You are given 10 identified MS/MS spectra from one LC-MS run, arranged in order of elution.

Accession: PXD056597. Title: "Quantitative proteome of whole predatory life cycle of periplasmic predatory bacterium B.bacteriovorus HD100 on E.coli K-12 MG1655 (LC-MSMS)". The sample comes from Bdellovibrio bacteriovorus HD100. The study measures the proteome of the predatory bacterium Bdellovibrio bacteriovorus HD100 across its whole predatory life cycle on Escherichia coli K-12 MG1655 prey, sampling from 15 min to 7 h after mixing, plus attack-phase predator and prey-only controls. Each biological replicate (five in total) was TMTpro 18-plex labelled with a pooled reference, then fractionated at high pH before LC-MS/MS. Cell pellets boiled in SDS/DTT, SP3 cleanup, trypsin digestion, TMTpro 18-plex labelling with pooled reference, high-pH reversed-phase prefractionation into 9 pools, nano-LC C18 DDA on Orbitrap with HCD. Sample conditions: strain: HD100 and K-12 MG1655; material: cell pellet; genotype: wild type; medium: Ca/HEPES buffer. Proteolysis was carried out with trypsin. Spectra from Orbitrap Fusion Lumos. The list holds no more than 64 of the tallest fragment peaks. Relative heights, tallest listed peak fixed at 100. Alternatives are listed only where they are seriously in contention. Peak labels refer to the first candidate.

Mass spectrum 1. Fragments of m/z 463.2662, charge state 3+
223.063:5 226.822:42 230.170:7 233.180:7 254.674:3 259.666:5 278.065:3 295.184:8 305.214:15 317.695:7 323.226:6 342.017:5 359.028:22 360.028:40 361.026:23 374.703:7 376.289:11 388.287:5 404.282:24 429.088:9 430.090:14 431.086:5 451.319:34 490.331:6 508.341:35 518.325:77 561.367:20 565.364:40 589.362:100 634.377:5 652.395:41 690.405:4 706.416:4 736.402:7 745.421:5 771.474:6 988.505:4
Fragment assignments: 254.674 y2 2+; 305.214 cleaved tag; 317.695 y4-H2O 2+; 376.289 a1; 404.282 b1; 451.319 y1; 490.331 a2; 508.341 y2; 518.325 b2; 561.367 a3; 565.364 y3; 589.362 b3; 634.377 y4-H2O; 652.395 y4; 736.402 b4
Call: [TMTpro]-VNAM[Oxidation]SGGK[TMTpro]
Posterior probability: 99%
Runners-up: n/a
Formula: C46[13C]14H104N12[15N]4O18S; Species: Bdellovibrio bacteriovorus; Neutral mass: 1386.777 Da; Stretches of unproven order: none

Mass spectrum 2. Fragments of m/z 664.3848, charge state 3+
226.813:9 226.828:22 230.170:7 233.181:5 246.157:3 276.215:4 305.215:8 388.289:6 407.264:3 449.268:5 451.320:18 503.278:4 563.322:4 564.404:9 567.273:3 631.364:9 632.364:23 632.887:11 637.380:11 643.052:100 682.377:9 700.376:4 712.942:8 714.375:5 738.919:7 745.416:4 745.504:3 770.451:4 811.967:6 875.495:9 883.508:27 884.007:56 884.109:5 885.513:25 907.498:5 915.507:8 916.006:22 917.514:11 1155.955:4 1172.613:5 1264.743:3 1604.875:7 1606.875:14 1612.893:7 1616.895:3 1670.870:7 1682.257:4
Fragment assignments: 305.215 cleaved tag; 451.320 y1; 503.278 b2-CH4SO; 564.404 y2; 567.273 b2; 643.052 prec-CH4SO 3+; 712.942 y7 2+; 714.375 b7 2+; 770.451 y8 2+
Call: [TMTpro]-M[Oxidation]DK[TMTpro]ENNALK[TMTpro]
Posterior probability: 90%
Runners-up: n/a
Formula: C67[13C]21H150N16[15N]6O26S; Species: Bdellovibrio bacteriovorus; Neutral mass: 1990.133 Da; Stretches of unproven order: K3-A7

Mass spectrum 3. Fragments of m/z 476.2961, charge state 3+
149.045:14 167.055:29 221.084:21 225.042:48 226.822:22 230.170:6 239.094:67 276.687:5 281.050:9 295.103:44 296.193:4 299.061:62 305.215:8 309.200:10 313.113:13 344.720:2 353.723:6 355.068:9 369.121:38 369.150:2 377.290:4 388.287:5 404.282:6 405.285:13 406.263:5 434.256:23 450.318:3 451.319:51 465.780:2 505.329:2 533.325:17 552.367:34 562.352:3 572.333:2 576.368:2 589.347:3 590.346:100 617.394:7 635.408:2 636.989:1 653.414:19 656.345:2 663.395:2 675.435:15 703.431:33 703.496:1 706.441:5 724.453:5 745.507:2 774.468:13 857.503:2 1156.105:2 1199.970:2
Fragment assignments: 276.687 y2 2+; 305.215 cleaved tag; 353.723 y4-H2O 2+; 406.263 a1; 434.256 b1; 451.319 y1; 505.329 a2; 533.325 b2; 552.367 y2; 562.352 a3; 572.333 b3-H2O; 590.346 b3; 635.408 y3-H2O; 653.414 y3; 675.435 a4; 703.431 b4; 706.441 y4-H2O; 724.453 y4; 774.468 b5; 857.503 b6-H2O
Call: [TMTpro]-EVGIATTK[TMTpro]
Posterior probability: 99%
Runners-up: n/a
Formula: C51[13C]14H113N11[15N]4O19; Species: Bdellovibrio bacteriovorus; Neutral mass: 1425.866 Da; Stretches of unproven order: none

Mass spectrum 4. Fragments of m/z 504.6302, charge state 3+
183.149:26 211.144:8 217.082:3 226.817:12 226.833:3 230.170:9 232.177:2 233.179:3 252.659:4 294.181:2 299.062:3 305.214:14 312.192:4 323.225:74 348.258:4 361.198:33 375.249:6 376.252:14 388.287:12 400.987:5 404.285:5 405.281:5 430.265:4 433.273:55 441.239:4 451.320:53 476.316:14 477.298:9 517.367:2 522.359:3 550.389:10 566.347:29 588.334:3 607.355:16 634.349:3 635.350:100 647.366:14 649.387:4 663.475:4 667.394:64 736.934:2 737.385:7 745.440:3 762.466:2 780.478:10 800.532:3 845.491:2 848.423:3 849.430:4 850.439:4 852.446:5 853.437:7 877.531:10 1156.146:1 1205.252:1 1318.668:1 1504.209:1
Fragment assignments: 183.149 internal PI-CO; 211.144 internal PI; 217.082 internal TD; 294.181 internal PIT-H2O; 305.214 cleaved tag; 312.192 internal PIT; 405.281 a1; 430.265 y5-H2O 2+; 433.273 b1; 451.320 y1; 476.316 a2; 566.347 y2; 607.355 a3; 635.350 b3; 649.387 y3-H2O; 667.394 y3; 762.466 y4-H2O; 780.478 y4; 845.491 b5; 877.531 y5
Call: [TMTpro]-QAMPITDK[TMTpro]
Posterior probability: 99%
Runners-up: n/a
Formula: C54[13C]14H116N12[15N]4O19S; Species: Bdellovibrio bacteriovorus; Neutral mass: 1510.869 Da; Stretches of unproven order: A2-M3

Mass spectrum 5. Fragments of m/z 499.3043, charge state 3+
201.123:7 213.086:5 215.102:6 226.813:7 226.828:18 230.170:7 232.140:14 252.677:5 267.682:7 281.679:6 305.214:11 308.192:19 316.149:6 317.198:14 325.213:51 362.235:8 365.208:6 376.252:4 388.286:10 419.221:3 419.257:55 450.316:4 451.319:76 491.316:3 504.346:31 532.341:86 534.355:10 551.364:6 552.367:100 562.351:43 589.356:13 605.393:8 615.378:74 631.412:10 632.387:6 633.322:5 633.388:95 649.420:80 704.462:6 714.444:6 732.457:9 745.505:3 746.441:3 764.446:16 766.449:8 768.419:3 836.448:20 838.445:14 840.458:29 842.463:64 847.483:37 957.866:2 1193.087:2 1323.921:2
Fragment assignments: 201.123 internal TV; 213.086 internal DP; 215.102 internal VD; 267.682 y2-H2O 2+; 305.214 cleaved tag; 316.149 internal TVD; 325.213 y3 2+; 362.235 b1; 419.257 b2; 451.319 y1; 504.346 a3; 532.341 b3; 534.355 y2-H2O; 552.367 y2; 605.393 a4; 615.378 b4-H2O; 631.412 y3-H2O; 632.387 y3-NH3; 633.388 b4; 649.420 y3; 704.462 a5; 714.444 b5-H2O; 732.457 b5; 746.441 y4-H2O; 764.446 y4; 847.483 b6
Call: [TMTpro]-GGITVDPTK[TMTpro]
Posterior probability: 99%
Runners-up: n/a
Formula: C54[13C]14H116N12[15N]4O20; Species: Bdellovibrio bacteriovorus; Neutral mass: 1494.891 Da; Stretches of unproven order: none

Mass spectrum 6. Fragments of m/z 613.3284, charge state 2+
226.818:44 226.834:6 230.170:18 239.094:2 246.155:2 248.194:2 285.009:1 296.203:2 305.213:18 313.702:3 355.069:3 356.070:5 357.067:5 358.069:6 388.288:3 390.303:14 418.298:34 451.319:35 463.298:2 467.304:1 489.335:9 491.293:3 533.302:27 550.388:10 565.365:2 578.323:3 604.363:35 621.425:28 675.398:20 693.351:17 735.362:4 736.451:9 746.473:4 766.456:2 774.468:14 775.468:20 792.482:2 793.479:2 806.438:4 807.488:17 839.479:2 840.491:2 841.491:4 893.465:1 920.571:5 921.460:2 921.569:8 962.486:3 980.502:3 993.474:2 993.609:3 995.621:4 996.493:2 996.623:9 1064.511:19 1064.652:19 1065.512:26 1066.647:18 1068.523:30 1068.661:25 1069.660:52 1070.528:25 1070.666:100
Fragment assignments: 246.155 y2; 305.213 cleaved tag; 463.298 a1; 491.293 b1; 533.302 y5; 578.323 b2; 693.351 b3; 735.362 y7; 806.438 b4; 893.465 b5; 962.486 b6-H2O; 980.502 b6
Call: [TMTpro]-WSDLSSAR
Posterior probability: 90%
Runners-up: n/a
Formula: C47[13C]7H85N13[15N]2O17; Species: Bdellovibrio bacteriovorus; Neutral mass: 1224.642 Da; Stretches of unproven order: A7-R8

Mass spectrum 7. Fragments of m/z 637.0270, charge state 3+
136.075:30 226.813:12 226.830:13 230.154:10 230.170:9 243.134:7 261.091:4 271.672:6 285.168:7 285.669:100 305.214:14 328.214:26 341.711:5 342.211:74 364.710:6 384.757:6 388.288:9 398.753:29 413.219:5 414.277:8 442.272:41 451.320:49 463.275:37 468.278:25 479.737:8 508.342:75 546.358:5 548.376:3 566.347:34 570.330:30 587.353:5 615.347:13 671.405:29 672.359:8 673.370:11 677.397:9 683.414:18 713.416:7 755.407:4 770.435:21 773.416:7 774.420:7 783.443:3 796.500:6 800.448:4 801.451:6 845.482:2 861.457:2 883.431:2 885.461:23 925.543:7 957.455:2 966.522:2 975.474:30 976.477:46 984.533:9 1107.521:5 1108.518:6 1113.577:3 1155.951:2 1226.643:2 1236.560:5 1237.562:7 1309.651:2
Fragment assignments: 243.134 internal LE; 285.669 b2 2+; 305.214 cleaved tag; 342.211 b3 2+; 398.753 b4 2+; 414.277 a1; 442.272 b1; 451.320 y1; 463.275 b5 2+; 566.347 y2; 570.330 b2; 683.414 b3; 713.416 y3; 770.435 y4; 796.500 b4; 885.461 y5; 925.543 b5; 966.522 y6-H2O; 984.533 y6; 1113.577 y7
Call: [TMTpro]-HQLLEVDGFDK[TMTpro]
Posterior probability: 99%
Runners-up: n/a
Formula: C74[13C]14H139N17[15N]4O25; Species: Bdellovibrio bacteriovorus; Neutral mass: 1908.059 Da; Stretches of unproven order: none
Further peaks fit a co-eluting peptide: [TMTpro]-YFGTSDMEYGK[TMTpro] [z=3] - 508.342 y2; 615.347 b2; 671.405 y3; 773.416 b4; 800.448 y4; 975.474 b6

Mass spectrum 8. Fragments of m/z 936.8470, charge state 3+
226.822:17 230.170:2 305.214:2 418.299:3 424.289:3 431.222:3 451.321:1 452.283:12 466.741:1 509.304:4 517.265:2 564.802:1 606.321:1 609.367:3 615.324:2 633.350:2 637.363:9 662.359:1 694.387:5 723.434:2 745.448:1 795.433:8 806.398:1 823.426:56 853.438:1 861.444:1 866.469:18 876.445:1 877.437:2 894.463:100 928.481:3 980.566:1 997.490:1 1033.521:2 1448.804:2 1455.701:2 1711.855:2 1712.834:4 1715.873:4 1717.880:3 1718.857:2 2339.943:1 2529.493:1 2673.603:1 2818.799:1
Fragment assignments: 305.214 cleaved tag; 451.321 y1; 633.350 b4; 723.434 y4; 861.444 b6; 980.566 y7; 1033.521 b8; 1448.804 y13
Call: [TMTpro]-DAAANNATLTLPATGAAGSLGTNK[TMTpro]
Posterior probability: 90%
Runners-up: n/a
Formula: C107[13C]14H204N30[15N]4O41; Species: Bdellovibrio bacteriovorus; Neutral mass: 2807.519 Da; Stretches of unproven order: D1-A4, A7-T8, L9-L11, P12-A17, G18-L20, G21-N23

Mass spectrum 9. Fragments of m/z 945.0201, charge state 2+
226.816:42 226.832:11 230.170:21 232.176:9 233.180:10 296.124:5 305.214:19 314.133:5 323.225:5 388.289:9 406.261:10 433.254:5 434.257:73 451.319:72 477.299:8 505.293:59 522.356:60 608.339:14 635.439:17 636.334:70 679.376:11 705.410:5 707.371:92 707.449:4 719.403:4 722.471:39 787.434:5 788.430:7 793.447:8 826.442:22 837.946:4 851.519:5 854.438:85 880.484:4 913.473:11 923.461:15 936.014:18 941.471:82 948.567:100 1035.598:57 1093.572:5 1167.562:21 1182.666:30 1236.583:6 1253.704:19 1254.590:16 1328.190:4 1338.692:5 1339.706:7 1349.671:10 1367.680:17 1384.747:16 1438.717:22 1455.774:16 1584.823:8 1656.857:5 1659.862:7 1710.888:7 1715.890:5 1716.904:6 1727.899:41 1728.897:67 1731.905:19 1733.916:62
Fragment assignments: 296.124 internal SPE-H2O; 305.214 cleaved tag; 314.133 internal SPE; 406.261 a1; 434.257 b1; 451.319 y1; 477.299 a2; 505.293 b2; 522.356 y2; 608.339 a3; 635.439 y3; 636.334 b3; 679.376 a4; 707.371 b4; 722.471 y4; 826.442 a5; 851.519 y5; 854.438 b5; 913.473 a6; 923.461 b6-H2O; 936.014 prec-H2O 2+; 941.471 b6; 948.567 y6; 1035.598 y7; 1167.562 b8; 1182.666 y8; 1236.583 b9-H2O; 1253.704 y9; 1254.590 b9; 1349.671 b10-H2O; 1367.680 b10; 1384.747 y10; 1438.717 b11; 1455.774 y11
Call: [TMTpro]-EAMAFSPESLAK[TMTpro]
Posterior probability: 99%
Runners-up: n/a
Formula: C72[13C]14H139N15[15N]4O25S; Species: Bdellovibrio bacteriovorus; Neutral mass: 1888.026 Da; Stretches of unproven order: none

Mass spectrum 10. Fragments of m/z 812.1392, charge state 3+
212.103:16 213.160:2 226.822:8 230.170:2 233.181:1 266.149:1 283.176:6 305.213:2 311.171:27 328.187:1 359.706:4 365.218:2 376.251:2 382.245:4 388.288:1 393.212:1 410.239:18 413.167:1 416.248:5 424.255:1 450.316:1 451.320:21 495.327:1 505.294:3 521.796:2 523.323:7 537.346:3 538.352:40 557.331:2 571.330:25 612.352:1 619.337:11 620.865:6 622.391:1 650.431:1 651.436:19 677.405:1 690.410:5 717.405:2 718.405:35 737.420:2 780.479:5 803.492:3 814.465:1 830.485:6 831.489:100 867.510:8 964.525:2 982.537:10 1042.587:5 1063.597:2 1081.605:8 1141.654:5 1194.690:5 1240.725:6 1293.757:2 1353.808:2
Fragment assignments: 212.103 internal PN; 213.160 internal VI; 305.213 cleaved tag; 311.171 internal PNV; 328.187 internal IVD; 376.251 b1; 410.239 internal PNVV; 424.255 internal NVIP; 451.320 y1; 505.294 b2; 523.323 internal PNVVI; 538.352 y2; 619.337 b3; 622.391 internal PNVVIV; 651.436 y3; 690.410 a4; 718.405 b4; 780.479 y4; 803.492 a5; 814.465 b5-NH3; 831.489 b5; 867.510 y5; 964.525 y6-H2O; 982.537 y6; 1042.587 b7; 1063.597 y7-H2O; 1081.605 y7; 1141.654 b8; 1194.690 y8; 1240.725 b9; 1293.757 y9; 1353.808 b10
Call: [TMTpro]-AENVIPNVVIVDSEISK[TMTpro]
Posterior probability: 99%
Runners-up: n/a
Formula: C96[13C]14H186N22[15N]4O34; Species: Bdellovibrio bacteriovorus; Neutral mass: 2433.396 Da; Stretches of unproven order: P6-N7